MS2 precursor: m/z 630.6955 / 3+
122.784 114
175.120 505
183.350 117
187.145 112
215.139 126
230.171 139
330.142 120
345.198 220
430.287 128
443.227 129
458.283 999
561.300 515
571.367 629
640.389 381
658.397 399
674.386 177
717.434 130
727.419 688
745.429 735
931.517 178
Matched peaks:
| m/z | ion |
|---|---|
| 458.283 | b2 |
| 745.429 | b5 |
| 727.419 | b5-H2O |
| 571.367 | b3 |
| 561.300 | y5 |
| 175.120 | y1 |
| 658.397 | b4 |
| 640.389 | b4-H2O |
| 345.198 | b1 |
| 931.517 | y9 |
| 674.386 | y6 |
| 230.171 | whole tag |
| 717.434 | a5 |
| 443.227 | y4-NH3 |
| 430.287 | a2 |
| 215.139 | int(LT) |
| 330.142 | y3-NH3 |
| 187.145 | int(LT-CO) |
Peptide call: (+229.16)-DLISSLTSGLLTIGDR, very strong, 99%
Modified residues: a TMT 6/10/11-plex tag on the N-terminus | Elemental formula: C79[13C]4H145N20[15N]O28 | Theoretical neutral mass: 1889.0672 Da | Cleavages seen: 9 of 15 | Protein: ATP-citrate synthase isoform X1 (aclya, A0AC58ILN4) | Location: 910-925 | Organism: Danio rerio | Order not shown by the fragments: L6-T7, S8-L10, T12-D15

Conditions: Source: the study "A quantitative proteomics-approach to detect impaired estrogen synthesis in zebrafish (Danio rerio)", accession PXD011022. Material from Danio rerio was analysed. Recorded for this sample: material: testis; time: 21 days exposure. Digest: trypsin. The instrument in this experiment was Q Exactive.